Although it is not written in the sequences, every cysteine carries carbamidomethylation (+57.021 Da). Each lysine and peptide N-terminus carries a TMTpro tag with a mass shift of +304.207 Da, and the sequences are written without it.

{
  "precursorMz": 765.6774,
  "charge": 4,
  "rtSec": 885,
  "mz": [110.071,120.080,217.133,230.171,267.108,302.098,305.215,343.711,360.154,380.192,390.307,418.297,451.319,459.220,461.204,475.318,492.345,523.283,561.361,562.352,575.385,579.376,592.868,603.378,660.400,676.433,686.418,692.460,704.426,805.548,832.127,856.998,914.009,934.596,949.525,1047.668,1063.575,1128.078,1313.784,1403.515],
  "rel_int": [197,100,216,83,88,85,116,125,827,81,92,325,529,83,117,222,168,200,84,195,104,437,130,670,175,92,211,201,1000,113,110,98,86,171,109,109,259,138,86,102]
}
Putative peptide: LGQTPFDVADEGLVEHLELLQK
Confidence in the match: 99%
Other possibilities: nothing close
Modifications: only the fixed ones | Molecular formula: C126[13C]14H225N29[15N]4O42 | Error: -1.0 ppm | Matched intensity: 84% | Bonds covered: 15 of 21 | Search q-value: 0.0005 | Organism: Homo sapiens | Precursor neutral mass: 3058.680 Da
Assignments:
Imm-H 110.071
Imm-F 120.080
int(EH) 267.108
int(DEG) 302.098
intact tag 305.215
int(PFD) 360.154
int(EHL) 380.192
a1+ 390.307
b1+ 418.297
y1+ 451.319
int(PFDV) 459.220
int(TPFD) 461.204
b2+ 475.318
y2-NH3+ 562.352
a3+ 575.385
y2+ 579.376
y7++ 592.868
b3+ 603.378
a4+ 676.433
b4-H2O+ 686.418
y3+ 692.460
b4+ 704.426
y4+ 805.548
y13++ 914.009
y5+ 934.596
y14++ 949.525
y6+ 1047.668
b7+ 1063.575
b18++ 1128.078
y8+ 1313.784

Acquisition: The sample is from Homo sapiens. Proteolytic enzyme: trypsin. MS instrument: Orbitrap Astral | fragmentation: HCD.